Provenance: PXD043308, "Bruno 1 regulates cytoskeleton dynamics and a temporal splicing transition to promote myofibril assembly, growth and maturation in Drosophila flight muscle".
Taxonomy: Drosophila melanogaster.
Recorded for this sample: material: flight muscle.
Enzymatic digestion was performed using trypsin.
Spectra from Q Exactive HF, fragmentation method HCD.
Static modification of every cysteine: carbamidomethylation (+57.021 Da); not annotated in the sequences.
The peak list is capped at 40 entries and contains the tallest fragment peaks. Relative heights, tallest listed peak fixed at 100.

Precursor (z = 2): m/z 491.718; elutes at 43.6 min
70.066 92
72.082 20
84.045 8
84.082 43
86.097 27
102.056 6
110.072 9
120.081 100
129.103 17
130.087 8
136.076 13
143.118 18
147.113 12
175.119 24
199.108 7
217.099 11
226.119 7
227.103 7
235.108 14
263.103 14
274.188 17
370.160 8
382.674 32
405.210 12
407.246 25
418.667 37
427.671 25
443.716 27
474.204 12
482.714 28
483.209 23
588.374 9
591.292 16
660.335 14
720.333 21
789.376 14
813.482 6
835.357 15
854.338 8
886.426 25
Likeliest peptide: FDEWTER - very high
PTMs: none; Calculated monoisotopic mass: 981.4192 Da; Bond coverage: 5 of 6; Order not fixed by the main ion series: T5-E6
Assignments: 175.12 -> y1 +R, 405.21 -> y3 +TE, 591.29 -> y4 +W, 720.33 -> y5 +E, 835.36 -> y6 +D, 263.10 -> b2 +FD, 235.11 -> a2, 482.71 -> precursor-H2O++, 483.21 -> precursor-NH3++, 84.05 -> immonium E-H2O, 102.06 -> immonium E, 120.08 -> immonium F